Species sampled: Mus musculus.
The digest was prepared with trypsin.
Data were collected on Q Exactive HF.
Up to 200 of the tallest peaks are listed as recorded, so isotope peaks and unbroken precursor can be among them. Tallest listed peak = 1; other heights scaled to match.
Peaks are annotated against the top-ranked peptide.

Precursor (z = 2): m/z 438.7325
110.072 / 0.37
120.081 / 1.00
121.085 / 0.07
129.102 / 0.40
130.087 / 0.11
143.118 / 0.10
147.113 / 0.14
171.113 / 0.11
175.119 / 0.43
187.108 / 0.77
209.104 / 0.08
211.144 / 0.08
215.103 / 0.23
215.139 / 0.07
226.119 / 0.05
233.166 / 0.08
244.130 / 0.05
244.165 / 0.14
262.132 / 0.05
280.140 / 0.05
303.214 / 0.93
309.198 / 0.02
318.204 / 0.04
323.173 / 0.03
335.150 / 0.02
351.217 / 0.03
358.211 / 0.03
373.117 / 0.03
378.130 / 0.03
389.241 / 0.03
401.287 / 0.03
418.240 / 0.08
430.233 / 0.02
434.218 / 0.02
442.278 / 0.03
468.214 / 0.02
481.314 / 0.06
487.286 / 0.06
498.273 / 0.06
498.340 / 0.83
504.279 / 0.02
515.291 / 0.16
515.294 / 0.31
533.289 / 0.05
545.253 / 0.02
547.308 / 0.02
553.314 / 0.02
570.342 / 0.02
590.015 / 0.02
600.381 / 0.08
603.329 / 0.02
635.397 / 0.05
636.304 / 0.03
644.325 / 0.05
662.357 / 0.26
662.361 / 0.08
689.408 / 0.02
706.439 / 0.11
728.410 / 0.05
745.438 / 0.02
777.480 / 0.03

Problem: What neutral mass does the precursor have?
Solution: 875.450 Da, the result of (m/z minus 1.00728) times 2.

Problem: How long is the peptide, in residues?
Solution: The peptide has 7 residues.

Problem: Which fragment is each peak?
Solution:
175.12	y1
303.21	y2
418.24	y3
515.29	y4
662.36	y5
215.10	b2
323.17	y5-NH3 2+
187.11	a2
244.13	int(DK)
120.08	imm. F
121.09	imm. F iso1

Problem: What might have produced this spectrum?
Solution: DVFPDKR
How sure: confident

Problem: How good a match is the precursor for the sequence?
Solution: theoretical_mz=438.7323; error=+0.4 ppm.

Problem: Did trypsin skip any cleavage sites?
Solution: 1 in total, after K6.